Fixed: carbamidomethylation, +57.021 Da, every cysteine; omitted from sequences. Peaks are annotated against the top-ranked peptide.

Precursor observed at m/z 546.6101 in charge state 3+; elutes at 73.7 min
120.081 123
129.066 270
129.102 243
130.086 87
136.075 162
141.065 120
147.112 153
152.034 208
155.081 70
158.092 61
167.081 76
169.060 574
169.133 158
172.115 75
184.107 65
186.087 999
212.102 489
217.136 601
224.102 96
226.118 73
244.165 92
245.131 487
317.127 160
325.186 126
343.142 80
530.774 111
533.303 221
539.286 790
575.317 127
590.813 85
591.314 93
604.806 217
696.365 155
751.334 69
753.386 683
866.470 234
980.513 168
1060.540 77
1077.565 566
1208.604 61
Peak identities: 147.112 -> y1 +K, 533.303 -> y5, 696.365 -> y6 +Y, 753.386 -> y7 +G, 866.470 -> y8 +I, 980.513 -> y9 +N, 1077.565 -> y10 +P, 539.286 -> y10++, 1208.604 -> y11 +M, 604.806 -> y11++, 186.087 -> b2 +GQ, 317.127 -> b3 +M, 129.102 -> y1-H2O, 130.086 -> y1-NH3, 1060.540 -> y10-NH3, 530.774 -> y10-NH3++, 169.060 -> b2-NH3, 158.092 -> a2, 184.107 -> int. PN-CO, 212.102 -> int. PN, 217.136 -> int. ML-CO, 245.131 -> int. ML, 325.186 -> int. PNI, 343.142 -> int. MPN, 136.075 -> immonium Y
Possible peptides:
1. GQMLMPNIGYGSNKK (almost certain, 99%)
PTMs: none
Monoisotopic mass: 1636.8065 Da
Explained intensity: 81%
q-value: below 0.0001
From protein: 60S ribosomal protein L32 (rpl32, A0A671Y5Y9)
Neutral mass: 1636.808 Da
Order taken from the database: G1-Q2, G11-K14

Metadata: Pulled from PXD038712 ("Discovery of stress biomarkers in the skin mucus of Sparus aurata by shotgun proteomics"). The sample was taken from Sparus aurata. The sample: material: skin mucus; treatment: hypoxia. Cleavage enzyme: trypsin. The peptides were measured on Q Exactive.